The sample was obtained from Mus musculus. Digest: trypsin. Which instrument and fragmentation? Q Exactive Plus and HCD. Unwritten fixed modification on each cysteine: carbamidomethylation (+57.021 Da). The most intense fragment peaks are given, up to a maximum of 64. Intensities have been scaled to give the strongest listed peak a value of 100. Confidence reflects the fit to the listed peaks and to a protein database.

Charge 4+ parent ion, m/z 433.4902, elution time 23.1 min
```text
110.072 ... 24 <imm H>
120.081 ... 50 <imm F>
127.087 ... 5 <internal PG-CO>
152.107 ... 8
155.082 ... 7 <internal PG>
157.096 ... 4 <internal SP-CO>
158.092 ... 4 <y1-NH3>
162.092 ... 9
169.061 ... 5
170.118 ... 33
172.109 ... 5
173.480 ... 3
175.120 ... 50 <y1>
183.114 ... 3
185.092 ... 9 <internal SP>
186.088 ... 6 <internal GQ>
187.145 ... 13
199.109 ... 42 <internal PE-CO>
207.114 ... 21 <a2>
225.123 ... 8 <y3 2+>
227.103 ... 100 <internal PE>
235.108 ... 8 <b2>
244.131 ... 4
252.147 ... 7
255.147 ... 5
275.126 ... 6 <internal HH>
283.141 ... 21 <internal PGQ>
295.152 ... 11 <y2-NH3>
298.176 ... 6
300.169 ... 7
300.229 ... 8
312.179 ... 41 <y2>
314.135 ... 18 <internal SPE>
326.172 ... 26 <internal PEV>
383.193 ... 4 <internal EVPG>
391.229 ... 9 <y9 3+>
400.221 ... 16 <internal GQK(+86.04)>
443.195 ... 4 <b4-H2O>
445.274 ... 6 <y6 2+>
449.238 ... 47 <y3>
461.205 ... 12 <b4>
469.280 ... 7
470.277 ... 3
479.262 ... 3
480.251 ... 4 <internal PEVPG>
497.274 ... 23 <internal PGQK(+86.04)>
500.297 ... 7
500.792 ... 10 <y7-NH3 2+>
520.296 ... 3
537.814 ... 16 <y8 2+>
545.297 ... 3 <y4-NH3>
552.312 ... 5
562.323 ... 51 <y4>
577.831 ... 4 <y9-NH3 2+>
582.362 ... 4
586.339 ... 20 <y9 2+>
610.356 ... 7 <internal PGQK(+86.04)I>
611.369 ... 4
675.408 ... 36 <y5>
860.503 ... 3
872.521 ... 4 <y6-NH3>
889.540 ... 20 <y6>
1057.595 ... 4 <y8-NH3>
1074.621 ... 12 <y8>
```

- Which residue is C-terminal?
  That is arginine (R).

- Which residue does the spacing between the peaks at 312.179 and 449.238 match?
  The peaks are 137.059 apart, matching histidine (H) with residue mass 137.059.

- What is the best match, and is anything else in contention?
    FSPEVPGQK(+86.04)ILHHR: 90%

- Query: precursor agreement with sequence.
  A theoretical m/z of 433.4889 puts the error at +3.1 ppm.

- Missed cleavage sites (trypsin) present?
  None present.

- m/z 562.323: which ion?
  The peak at m/z 562.323 belongs to y4, i.e. the last 4 residues (LHHR), charge 1+.

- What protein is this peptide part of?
  Microtubule-associated protein 1B (Map1b, P14873), residues 90 to 103.